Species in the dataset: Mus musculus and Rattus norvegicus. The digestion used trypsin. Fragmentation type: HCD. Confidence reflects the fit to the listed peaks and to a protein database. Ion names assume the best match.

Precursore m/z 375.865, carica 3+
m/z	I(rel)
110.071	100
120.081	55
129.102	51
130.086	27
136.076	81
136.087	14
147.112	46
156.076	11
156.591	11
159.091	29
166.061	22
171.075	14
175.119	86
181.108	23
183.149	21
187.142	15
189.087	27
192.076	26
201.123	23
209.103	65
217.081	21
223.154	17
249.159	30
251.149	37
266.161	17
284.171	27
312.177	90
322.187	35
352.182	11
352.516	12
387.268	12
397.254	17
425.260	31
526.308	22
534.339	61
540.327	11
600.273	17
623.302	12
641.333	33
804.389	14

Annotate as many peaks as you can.
175.12 y1, 312.18 y2, 156.59 y2²⁺, 425.26 y3, 526.31 y4, 641.33 y5, 804.39 y6, 352.18 y8³⁺, 209.10 b2, 322.19 b3, 600.27 b5, 181.11 a2, 189.09 internal-DT-CO, 217.08 internal-DT, 223.15 internal-HL-CO, 251.15 internal-HL, 110.07 Imm-H, 136.08 Imm-Y, 352.52 y8³⁺ iso1

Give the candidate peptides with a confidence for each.
AHLYDTLHR
Certainty: firm, 99%
Alternative assignments: n/a